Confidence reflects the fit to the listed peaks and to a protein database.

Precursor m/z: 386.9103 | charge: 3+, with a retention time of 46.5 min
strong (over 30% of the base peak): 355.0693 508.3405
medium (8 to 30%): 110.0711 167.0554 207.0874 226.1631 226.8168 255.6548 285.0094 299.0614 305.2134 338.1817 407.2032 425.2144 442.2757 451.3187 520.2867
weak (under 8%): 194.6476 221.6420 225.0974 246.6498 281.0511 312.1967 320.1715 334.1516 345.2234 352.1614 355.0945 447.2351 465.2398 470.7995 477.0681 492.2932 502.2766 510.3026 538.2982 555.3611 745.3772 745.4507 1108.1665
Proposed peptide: TVHSLLGK[TMTpro]
Match confidence: 99%
Mods: a TMTpro tag on K8; Elemental formula: C46[13C]7H92N12[15N]2O14; Intensity explained: 56%; Backbone bonds with an ion: 5 of 7; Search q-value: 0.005; Organism: Bdellovibrio bacteriovorus; Observed mass: 1157.709 Da; Stretches of unproven order: T1-H3
Ions assigned: 110.0711 [imm. H] | 207.0874 [int(HS-H2O)] | 225.0974 [int(HS)] | 226.1631 [y1 2+] | 305.2134 [intact tag] | 320.1715 [b3-H2O] | 338.1817 [b3] | 407.2032 [b4-H2O] | 425.2144 [b4] | 451.3187 [y1] | 470.7995 [y6-H2O 2+] | 508.3405 [y2] | 510.3026 [a5] | 520.2867 [b5-H2O] | 538.2982 [b5]

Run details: The enzyme used for digestion was trypsin. Tandem mass spectra were obtained on Orbitrap Fusion Lumos.